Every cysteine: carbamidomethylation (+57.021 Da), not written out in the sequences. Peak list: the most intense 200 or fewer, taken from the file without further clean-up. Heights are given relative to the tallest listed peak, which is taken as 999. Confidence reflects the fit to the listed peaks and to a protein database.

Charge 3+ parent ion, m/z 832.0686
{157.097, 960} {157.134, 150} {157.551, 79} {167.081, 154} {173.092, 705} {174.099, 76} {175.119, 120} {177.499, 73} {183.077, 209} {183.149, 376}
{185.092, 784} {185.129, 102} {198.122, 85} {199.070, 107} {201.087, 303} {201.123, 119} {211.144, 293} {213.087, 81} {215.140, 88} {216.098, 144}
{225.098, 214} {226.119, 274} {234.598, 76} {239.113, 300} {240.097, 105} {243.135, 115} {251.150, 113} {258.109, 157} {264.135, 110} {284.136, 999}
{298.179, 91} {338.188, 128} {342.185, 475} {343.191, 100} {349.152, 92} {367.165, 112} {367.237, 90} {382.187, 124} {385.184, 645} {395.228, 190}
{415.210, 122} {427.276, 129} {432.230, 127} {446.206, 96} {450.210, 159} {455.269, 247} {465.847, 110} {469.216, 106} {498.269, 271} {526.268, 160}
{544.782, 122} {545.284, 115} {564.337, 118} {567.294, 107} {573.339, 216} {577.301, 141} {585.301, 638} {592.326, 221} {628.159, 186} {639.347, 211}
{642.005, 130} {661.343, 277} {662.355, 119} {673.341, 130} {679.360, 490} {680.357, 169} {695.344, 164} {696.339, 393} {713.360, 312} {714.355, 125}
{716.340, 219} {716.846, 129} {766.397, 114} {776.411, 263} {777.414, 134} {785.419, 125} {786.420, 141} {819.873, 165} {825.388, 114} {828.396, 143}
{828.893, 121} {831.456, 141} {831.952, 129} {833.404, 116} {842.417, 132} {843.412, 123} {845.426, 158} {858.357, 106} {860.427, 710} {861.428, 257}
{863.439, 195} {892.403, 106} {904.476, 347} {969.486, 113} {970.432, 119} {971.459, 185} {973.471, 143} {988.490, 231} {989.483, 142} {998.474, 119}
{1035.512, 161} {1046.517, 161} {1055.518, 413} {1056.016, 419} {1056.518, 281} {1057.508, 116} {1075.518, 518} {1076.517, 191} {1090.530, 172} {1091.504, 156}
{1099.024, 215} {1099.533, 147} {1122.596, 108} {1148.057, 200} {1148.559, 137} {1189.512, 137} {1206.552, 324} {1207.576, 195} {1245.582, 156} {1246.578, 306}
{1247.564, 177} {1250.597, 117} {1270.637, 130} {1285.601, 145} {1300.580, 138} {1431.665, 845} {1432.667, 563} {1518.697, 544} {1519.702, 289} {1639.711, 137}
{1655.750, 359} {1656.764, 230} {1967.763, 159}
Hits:
- EAPSPLMIHSPQMSQFQSLTHQ (99%)
PTMs: none; Calculated mass: 2493.1781 Da; Mass error: +2.4 ppm; Explained intensity: 68%; Bond coverage: 14 of 21; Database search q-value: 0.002; Taxon: Homo sapiens; Observed mass: 2493.184 Da; Order not fixed by the main ion series: E1-A2, S4-I8, P11-Q12, H21-Q22
Peak assignments:
y2 284.136
y3 385.184
y4 498.269
y5 585.301
y6 713.360
y7 860.427
y8 988.490
y9 1075.518
y10 1206.552
y12 1431.665
y12++ 716.340
y13 1518.697
y14 1655.750
y14++ 828.396
y19++ 1099.024
b2 201.087
b19++ 1055.518
y5-H2O 567.294
y6-H2O 695.344
y6-NH3 696.339
y7-H2O 842.417
y8-NH3 971.459
y9-H2O 1057.508
y10-NH3 1189.512
y14-NH3++ 819.873
y17-NH3++ 998.474
y19-NH3++ 1090.530
b2-H2O 183.077
b4-H2O 367.165
b6-H2O 577.301
b12-H2O 1270.637
b19-H2O++ 1046.517
a2 173.092
internal-PS-CO 157.097
internal-PS-H2O 167.081
internal-PL-CO 183.149
internal-PS 185.092
internal-PQ-CO 198.122
internal-SL 201.123
internal-PL 211.144
internal-LT 215.140
internal-SQ 216.098
internal-HS 225.098
internal-PQ 226.119
internal-TH 239.113
internal-IH 251.150
internal-SPL 298.179
internal-PLM 342.185
internal-PSPL 395.228
internal-HSPQ 450.210
internal-PLMI 455.269
internal-PSPLM 526.268
internal-PLMIH 592.326
internal-PLMIHS 679.360
internal-PLM isotope 343.191
internal-PLMIHS isotope 680.357
y12++ isotope 716.846
y14++ isotope 828.893
y7 isotope 861.428
b19++ isotope 1056.016
b19++ 2nd isotope 1056.518
y9 isotope 1076.517
y19++ isotope 1099.533
y12 isotope 1432.667
y13 isotope 1519.702
y14 isotope 1656.764

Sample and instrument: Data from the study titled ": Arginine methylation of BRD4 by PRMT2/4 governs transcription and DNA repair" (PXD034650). The specimen is from Homo sapiens. Digestion of the proteins employed trypsin. The peptide ions were fragmented by HCD; the mass spectrometer was Orbitrap Fusion Lumos.